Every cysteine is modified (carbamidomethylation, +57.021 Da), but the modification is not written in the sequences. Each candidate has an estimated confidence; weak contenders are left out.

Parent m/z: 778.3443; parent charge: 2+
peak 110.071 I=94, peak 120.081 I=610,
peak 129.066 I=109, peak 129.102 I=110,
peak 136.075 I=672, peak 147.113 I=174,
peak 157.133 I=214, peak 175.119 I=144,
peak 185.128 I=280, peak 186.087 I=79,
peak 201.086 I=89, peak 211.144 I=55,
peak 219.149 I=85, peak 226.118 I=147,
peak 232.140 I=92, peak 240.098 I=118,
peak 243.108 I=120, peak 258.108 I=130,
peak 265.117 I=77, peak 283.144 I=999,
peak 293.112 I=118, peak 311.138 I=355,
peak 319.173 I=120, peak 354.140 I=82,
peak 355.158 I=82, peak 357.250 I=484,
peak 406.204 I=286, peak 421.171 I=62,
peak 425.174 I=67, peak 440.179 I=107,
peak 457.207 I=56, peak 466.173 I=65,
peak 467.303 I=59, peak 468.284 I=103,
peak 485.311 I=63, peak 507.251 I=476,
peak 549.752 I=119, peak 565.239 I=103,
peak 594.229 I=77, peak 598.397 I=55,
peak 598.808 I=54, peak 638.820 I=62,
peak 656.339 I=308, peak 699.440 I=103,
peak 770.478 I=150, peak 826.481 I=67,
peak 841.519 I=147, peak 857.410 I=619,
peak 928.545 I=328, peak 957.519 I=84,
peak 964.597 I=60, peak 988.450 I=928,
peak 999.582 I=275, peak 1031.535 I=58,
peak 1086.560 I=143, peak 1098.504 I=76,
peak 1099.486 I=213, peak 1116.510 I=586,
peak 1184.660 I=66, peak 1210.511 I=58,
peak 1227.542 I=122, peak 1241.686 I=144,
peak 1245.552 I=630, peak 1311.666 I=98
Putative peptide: FYEQMN(-nh3)GPVTSGSR
P(correct): 70%
Alternative assignments: something else (confidence 30%)
Observed mass: 1554.674 Da
Marked peaks:
peak 110.071 I=94 = none, peak 120.081 I=610 = F immonium,
peak 129.066 I=109 = none, peak 129.102 I=110 = none,
peak 136.075 I=672 = Y immonium, peak 147.113 I=174 = none,
peak 157.133 I=214 = none, peak 175.119 I=144 = y1+,
peak 185.128 I=280 = none, peak 186.087 I=79 = none,
peak 201.086 I=89 = none, peak 211.144 I=55 = none,
peak 219.149 I=85 = none, peak 226.118 I=147 = none,
peak 232.140 I=92 = none, peak 240.098 I=118 = int EQ-H2O,
peak 243.108 I=120 = none, peak 258.108 I=130 = int EQ,
peak 265.117 I=77 = int YE-CO, peak 283.144 I=999 = a2+,
peak 293.112 I=118 = int YE, peak 311.138 I=355 = b2+,
peak 319.173 I=120 = y3+, peak 354.140 I=82 = none,
peak 355.158 I=82 = none, peak 357.250 I=484 = none,
peak 406.204 I=286 = y4+, peak 421.171 I=62 = int YEQ,
peak 425.174 I=67 = none, peak 440.179 I=107 = b3+,
peak 457.207 I=56 = none, peak 466.173 I=65 = none,
peak 467.303 I=59 = none, peak 468.284 I=103 = none,
peak 485.311 I=63 = none, peak 507.251 I=476 = y5+,
peak 549.752 I=119 = y11-H2O++, peak 565.239 I=103 = none,
peak 594.229 I=77 = none, peak 598.397 I=55 = none,
peak 598.808 I=54 = none, peak 638.820 I=62 = none,
peak 656.339 I=308 = none, peak 699.440 I=103 = none,
peak 770.478 I=150 = none, peak 826.481 I=67 = none,
peak 841.519 I=147 = none, peak 857.410 I=619 = y9+,
peak 928.545 I=328 = none, peak 957.519 I=84 = none,
peak 964.597 I=60 = none, peak 988.450 I=928 = y10+,
peak 999.582 I=275 = none, peak 1031.535 I=58 = none,
peak 1086.560 I=143 = none, peak 1098.504 I=76 = y11-H2O+,
peak 1099.486 I=213 = y11-NH3+, peak 1116.510 I=586 = y11+,
peak 1184.660 I=66 = none, peak 1210.511 I=58 = none,
peak 1227.542 I=122 = y12-H2O+, peak 1241.686 I=144 = none,
peak 1245.552 I=630 = y12+, peak 1311.666 I=98 = none

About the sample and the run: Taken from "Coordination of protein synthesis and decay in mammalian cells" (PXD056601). Taxon: Mus musculus. The protein sample was treated with trypsin for digestion. Acquisition details: instrument Orbitrap Exploris 480, fragmentation HCD.